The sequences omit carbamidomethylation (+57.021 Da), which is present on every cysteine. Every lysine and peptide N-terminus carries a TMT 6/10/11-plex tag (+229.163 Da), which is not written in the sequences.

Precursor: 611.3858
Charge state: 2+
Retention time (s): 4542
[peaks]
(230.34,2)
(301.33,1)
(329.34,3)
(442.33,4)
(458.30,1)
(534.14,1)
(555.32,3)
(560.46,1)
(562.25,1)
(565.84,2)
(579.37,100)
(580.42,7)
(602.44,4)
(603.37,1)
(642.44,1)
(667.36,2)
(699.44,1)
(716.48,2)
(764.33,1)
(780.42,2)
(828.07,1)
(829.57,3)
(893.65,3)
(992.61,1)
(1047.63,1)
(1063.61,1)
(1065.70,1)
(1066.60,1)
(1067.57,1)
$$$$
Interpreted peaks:
329.34  b1
442.33  b2
555.32  b3
602.44  precursor-H2O 2+
642.44  b4
667.36  y4
699.44  b5
780.42  y5
893.65  y6
What it could be:
* VIISGM[+15.9949]K | 99%
PTMs: oxidation on M6
Explained intensity: 15%
Bond coverage: 5 of 6
Protein match: START domain-containing protein (PAPYR_13393, A0ABQ8U3T0)
Protein positions: 277-283
Organism: Paratrimastix pyriformis
Order not shown by the fragments: M6-K7

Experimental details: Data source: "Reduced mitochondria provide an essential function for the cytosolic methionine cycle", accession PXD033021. The sample derives from Paratrimastix pyriformis. Sample conditions: material: cells; tmt channels: differential centrifugation subcellular fractions (LOPIT). The peptides come from proteins digested with trypsin. Recorded with CID fragmentation (instrument: Orbitrap Fusion). Fragments were measured at unit resolution, so match them within 0.5 m/z.